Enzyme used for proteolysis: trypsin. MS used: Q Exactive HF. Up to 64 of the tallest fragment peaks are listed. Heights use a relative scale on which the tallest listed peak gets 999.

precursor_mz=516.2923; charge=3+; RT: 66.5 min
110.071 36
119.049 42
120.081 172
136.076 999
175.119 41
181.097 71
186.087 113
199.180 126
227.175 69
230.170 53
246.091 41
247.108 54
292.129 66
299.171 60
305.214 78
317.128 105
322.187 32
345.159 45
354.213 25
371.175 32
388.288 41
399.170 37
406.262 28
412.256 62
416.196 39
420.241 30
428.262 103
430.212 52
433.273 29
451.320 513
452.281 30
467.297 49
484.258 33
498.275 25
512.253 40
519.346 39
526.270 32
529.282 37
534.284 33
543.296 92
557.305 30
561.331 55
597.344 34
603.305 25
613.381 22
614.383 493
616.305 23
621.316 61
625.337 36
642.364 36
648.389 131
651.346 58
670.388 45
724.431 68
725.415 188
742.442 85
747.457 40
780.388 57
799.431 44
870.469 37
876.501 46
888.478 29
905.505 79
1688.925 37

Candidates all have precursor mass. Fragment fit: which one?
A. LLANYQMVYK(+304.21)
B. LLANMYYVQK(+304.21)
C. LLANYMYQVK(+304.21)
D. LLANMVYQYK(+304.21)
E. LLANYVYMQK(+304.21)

Answer D: LLANMVYQYK(+304.21).

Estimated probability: 0.99
Fragment annotation: {"y1": 451.320, "y2": 614.383, "y3": 742.442, "y4": 905.505, "y7^2": 625.337, "b2": 227.175, "b4": 412.256, "b5": 543.296, "b6": 642.364, "y3-18": 724.431, "y3-17": 725.415, "y4-17": 888.478, "b5-17": 526.270, "a2": 199.180, "internal AN": 186.087, "internal NM": 246.091, "internal YQ": 292.129, "internal LAN": 299.171, "internal ANM": 317.128, "internal NMV": 345.159, "internal ANMV": 416.196, "internal LANM": 430.212, "imm. Y": 136.076, "tag ion": 305.214}